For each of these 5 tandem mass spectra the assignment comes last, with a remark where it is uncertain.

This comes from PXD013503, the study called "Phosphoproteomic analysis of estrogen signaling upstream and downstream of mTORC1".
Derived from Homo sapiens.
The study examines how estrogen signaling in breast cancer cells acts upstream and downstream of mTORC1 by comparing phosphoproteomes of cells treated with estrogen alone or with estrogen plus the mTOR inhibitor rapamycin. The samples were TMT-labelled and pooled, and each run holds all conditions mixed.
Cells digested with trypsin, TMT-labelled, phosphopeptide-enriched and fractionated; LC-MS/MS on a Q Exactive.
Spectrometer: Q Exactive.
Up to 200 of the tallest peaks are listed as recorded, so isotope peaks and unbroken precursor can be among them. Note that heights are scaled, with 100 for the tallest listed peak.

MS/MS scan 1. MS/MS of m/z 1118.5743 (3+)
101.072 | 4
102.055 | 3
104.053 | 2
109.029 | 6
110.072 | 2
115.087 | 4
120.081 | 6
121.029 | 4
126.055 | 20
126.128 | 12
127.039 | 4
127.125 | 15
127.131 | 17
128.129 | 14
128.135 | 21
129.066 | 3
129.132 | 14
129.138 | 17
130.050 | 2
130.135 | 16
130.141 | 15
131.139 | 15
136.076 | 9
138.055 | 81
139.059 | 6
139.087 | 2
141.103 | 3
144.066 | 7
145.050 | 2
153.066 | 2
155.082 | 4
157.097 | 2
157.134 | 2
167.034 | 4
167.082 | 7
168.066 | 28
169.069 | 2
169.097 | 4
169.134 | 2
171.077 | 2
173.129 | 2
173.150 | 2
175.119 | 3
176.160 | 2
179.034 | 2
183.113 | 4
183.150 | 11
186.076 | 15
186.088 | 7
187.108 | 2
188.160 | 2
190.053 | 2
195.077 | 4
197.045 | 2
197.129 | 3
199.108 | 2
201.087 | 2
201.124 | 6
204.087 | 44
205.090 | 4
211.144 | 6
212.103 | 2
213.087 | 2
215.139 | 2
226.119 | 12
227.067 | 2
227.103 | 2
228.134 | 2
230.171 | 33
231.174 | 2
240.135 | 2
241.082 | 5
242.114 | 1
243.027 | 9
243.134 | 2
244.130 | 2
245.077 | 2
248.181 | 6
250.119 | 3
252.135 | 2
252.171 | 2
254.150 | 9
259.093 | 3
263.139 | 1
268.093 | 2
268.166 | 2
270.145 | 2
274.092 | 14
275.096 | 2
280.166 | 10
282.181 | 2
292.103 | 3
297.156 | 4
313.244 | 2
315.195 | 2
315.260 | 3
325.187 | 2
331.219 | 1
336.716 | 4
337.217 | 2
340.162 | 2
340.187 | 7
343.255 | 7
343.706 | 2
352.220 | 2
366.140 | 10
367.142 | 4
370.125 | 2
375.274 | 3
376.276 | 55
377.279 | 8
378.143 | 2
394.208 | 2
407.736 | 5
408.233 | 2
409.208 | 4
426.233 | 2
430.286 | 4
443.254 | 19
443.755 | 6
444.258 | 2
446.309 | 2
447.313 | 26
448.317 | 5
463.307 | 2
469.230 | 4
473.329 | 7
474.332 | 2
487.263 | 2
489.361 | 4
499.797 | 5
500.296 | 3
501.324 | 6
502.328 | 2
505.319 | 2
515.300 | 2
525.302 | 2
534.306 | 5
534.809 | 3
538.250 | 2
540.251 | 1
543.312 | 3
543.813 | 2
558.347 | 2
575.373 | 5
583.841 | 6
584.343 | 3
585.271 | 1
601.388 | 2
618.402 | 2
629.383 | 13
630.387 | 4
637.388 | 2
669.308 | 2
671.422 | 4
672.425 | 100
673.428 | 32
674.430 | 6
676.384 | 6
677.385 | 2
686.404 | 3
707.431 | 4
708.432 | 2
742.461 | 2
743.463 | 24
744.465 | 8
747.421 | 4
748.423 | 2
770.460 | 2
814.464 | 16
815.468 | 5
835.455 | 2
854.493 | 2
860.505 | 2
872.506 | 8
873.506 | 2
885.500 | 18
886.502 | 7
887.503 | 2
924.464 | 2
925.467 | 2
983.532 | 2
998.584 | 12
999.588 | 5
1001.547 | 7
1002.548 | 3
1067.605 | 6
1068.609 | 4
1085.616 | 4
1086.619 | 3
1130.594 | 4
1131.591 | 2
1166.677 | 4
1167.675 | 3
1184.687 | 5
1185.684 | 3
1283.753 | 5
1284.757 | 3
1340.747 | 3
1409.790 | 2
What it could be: no peptide assigned
Observed mass: 3352.701 Da

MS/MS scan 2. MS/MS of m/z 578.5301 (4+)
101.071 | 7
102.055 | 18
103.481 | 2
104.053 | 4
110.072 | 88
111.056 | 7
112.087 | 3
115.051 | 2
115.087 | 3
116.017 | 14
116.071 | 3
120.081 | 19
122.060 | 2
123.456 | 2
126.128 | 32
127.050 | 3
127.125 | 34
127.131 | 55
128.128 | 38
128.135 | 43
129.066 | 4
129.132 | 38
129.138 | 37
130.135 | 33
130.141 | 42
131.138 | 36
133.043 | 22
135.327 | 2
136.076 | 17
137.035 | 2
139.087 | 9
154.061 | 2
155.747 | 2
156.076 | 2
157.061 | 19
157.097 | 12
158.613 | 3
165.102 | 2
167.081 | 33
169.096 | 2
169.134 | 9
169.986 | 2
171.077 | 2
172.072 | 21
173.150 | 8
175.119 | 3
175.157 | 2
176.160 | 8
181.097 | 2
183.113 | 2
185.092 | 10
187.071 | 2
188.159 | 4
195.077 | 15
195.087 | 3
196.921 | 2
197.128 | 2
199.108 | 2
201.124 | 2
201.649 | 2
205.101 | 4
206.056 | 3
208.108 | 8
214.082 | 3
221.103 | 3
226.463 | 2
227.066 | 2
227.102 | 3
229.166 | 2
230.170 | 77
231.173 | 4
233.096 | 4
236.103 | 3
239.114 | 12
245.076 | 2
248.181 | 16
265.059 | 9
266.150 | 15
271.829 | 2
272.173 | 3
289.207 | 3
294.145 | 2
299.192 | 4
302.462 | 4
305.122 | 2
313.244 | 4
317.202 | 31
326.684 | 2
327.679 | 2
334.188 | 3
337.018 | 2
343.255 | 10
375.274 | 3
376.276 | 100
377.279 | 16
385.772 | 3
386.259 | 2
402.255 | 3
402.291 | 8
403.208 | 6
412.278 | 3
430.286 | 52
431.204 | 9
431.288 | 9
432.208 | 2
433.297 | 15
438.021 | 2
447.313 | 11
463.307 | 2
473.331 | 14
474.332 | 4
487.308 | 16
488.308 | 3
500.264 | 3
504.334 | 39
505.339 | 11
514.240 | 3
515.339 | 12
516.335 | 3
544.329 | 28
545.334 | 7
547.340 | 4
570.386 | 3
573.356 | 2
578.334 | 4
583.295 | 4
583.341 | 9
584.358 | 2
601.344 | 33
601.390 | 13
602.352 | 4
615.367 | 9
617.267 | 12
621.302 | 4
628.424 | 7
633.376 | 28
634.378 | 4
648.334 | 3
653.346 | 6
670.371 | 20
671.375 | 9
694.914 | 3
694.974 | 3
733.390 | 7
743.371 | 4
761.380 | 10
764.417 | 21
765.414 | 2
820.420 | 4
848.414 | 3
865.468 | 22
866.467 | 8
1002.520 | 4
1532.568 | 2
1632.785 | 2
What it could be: no reliable match
Observed mass: 2310.091 Da

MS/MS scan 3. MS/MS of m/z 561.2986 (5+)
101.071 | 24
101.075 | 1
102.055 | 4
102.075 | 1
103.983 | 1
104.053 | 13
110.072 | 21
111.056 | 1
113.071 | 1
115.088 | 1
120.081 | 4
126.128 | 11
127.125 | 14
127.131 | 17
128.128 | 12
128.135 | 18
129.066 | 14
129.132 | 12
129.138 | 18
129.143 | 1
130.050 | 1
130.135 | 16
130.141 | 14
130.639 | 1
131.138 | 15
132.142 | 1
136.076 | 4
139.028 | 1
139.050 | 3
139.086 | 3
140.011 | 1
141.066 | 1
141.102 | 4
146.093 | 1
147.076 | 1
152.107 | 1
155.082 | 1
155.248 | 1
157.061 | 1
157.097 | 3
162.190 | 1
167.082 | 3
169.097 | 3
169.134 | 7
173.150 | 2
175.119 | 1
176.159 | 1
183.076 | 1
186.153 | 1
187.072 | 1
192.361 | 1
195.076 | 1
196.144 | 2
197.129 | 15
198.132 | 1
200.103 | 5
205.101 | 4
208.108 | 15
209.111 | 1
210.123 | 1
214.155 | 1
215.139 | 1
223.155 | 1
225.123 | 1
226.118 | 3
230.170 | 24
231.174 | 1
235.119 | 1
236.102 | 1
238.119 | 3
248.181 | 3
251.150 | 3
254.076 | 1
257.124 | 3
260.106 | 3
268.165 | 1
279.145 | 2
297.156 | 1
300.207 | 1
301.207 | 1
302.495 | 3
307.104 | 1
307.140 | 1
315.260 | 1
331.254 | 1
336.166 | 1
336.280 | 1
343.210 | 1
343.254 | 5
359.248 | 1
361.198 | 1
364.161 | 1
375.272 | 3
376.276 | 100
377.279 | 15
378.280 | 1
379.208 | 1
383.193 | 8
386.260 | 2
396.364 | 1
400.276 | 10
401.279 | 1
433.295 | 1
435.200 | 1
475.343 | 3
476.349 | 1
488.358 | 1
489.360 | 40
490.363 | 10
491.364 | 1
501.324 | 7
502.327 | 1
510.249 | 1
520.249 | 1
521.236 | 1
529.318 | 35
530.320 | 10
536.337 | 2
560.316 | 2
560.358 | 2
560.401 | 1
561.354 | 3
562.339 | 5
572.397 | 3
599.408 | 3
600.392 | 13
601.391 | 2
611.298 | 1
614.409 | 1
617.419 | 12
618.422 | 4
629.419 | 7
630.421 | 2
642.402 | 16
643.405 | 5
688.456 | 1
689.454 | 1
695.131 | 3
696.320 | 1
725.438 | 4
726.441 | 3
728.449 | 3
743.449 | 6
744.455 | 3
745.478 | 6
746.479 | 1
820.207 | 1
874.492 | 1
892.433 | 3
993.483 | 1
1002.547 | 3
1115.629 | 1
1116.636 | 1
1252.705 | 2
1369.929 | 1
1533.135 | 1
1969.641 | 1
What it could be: no reliable match
Observed mass: 2801.457 Da

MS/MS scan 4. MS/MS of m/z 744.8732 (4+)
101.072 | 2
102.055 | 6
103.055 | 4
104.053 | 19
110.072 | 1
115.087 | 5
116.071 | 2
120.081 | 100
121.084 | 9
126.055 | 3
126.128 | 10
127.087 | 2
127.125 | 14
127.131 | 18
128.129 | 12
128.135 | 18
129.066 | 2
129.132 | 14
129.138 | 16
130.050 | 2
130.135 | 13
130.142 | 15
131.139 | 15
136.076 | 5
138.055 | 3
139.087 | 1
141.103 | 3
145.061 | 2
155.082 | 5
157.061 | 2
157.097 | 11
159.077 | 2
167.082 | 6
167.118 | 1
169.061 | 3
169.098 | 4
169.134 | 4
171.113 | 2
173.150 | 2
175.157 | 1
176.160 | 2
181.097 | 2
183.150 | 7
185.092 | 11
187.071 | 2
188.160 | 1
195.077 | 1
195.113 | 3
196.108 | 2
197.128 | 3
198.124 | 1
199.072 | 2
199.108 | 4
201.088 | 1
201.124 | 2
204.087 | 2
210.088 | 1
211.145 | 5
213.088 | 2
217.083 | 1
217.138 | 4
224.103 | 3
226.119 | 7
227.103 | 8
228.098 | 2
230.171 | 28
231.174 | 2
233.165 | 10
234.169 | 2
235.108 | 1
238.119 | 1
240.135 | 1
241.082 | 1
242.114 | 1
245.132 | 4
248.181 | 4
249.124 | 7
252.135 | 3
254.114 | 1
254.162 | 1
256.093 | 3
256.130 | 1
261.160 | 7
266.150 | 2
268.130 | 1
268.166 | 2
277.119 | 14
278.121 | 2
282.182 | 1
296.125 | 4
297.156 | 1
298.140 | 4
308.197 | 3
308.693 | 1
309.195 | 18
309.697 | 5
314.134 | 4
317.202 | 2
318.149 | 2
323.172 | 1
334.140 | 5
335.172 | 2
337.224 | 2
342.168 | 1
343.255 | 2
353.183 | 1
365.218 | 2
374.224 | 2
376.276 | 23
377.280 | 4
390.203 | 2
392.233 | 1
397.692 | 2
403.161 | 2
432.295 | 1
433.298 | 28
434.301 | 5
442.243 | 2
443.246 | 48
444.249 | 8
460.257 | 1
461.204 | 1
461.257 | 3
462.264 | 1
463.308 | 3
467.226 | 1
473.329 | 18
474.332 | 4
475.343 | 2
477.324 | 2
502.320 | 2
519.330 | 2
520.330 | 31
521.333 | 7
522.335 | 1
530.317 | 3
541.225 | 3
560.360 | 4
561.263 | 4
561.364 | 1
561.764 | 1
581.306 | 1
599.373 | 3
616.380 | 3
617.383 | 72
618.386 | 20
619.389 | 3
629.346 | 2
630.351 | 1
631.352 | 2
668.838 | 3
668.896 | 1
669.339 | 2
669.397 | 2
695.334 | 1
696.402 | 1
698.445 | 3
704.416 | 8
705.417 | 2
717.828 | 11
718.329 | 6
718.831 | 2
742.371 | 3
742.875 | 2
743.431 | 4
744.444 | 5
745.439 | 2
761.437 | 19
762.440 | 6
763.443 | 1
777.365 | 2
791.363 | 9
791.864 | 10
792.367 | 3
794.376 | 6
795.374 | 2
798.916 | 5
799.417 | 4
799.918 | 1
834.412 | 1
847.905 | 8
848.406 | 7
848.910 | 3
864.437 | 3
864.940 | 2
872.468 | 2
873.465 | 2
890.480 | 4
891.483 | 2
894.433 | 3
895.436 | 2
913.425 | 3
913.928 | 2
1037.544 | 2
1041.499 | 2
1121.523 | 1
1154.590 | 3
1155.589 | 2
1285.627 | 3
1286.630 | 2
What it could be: unknown
Observed mass: 2975.464 Da

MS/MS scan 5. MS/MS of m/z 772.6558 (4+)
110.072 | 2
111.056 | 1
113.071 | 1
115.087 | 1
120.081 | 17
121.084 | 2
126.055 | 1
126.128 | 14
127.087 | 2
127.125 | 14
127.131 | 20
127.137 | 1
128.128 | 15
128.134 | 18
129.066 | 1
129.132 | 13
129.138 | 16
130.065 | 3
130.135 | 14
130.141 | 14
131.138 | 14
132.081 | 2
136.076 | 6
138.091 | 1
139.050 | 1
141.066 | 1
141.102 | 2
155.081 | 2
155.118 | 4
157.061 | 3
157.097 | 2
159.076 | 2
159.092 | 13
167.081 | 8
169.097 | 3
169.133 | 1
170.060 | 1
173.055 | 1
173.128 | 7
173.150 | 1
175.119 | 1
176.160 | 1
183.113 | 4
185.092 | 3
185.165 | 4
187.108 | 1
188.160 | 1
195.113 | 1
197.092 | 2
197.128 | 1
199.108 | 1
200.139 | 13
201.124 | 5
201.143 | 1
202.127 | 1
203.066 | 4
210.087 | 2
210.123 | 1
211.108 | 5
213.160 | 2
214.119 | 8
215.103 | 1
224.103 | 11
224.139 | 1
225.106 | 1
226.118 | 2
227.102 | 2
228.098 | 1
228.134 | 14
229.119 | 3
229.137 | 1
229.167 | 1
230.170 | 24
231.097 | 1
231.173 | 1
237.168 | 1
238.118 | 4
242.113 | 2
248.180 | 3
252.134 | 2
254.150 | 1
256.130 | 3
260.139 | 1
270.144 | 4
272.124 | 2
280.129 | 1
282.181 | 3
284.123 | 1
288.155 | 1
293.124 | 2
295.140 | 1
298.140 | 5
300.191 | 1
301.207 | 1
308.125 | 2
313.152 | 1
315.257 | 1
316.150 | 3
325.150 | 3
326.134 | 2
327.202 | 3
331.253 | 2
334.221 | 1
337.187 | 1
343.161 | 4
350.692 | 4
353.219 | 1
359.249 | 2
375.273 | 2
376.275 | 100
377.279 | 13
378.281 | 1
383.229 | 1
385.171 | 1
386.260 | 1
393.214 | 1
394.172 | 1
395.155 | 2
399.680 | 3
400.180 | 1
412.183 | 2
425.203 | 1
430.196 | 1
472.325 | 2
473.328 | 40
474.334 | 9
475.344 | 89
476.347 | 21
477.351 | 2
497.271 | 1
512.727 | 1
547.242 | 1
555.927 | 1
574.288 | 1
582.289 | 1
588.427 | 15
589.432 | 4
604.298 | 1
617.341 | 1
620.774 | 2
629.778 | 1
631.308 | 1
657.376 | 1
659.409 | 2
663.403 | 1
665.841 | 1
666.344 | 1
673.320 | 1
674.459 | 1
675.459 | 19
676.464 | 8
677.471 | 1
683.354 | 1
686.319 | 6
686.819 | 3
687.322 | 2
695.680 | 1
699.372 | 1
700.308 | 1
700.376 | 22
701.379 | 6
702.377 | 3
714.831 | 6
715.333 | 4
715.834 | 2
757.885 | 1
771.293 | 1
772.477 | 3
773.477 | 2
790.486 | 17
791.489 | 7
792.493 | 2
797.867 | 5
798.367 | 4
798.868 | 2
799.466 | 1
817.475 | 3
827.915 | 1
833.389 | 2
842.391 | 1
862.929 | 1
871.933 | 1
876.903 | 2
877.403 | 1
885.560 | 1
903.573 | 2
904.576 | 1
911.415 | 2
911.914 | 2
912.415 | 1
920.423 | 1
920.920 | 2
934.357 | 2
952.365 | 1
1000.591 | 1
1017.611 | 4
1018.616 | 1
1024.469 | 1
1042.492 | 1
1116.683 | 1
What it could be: unknown
Observed mass: 3086.594 Da